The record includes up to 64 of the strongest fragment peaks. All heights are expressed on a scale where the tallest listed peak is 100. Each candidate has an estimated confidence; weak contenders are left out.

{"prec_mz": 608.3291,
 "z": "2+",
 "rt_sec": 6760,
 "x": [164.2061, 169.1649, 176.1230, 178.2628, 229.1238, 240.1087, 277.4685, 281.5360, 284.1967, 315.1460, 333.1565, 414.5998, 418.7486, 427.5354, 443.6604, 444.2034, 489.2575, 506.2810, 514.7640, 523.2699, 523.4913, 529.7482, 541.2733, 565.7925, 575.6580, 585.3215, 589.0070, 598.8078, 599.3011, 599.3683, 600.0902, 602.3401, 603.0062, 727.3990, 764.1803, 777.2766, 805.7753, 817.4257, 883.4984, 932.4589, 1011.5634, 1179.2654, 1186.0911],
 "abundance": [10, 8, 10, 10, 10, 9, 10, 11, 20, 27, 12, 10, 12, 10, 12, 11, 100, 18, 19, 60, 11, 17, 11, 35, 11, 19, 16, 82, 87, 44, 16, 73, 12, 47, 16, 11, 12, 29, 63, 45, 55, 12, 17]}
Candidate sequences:
* GIIDSQIRQW | 99%
PTMs: none; Calculated monoisotopic mass: 1214.6408 Da; Share of listed intensity explained: 52%; Source protein: Nesprin-1 (SYNE1, Q8NF91); Protein's organism: Homo sapiens; Measured neutral mass: 1214.644 Da; Order taken from the database: G1-I2, S5-Q6
Marked peaks:
| m/z | ion |
|---|---|
| 333.1565 | y2 +QW |
| 489.2575 | y3 +R |
| 602.3401 | y4 +I |
| 817.4257 | y6 +SQ |
| 932.4589 | y7 +D |
| 523.2699 | y8^2 +I |
| 284.1967 | b3 +GII |
| 727.3990 | b7 |
| 883.4984 | b8 +R |
| 1011.5634 | b9 +Q |
| 506.2810 | b9^2 |
| 315.1460 | y2-H2O |
| 585.3215 | y4-NH3 |
| 514.7640 | y8-NH3^2 |

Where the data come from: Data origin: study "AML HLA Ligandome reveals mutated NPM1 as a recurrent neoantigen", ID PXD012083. The sample was sourced from Homo sapiens. Experimental condition: material: peripheral blood mononuclear cells; clinical group: acute myeloid leukemia; extract: HLA-bound peptides (immunoprecipitation). Keep in mind that nobody digested this sample with a protease before measuring it. Fragmentation mode: CID.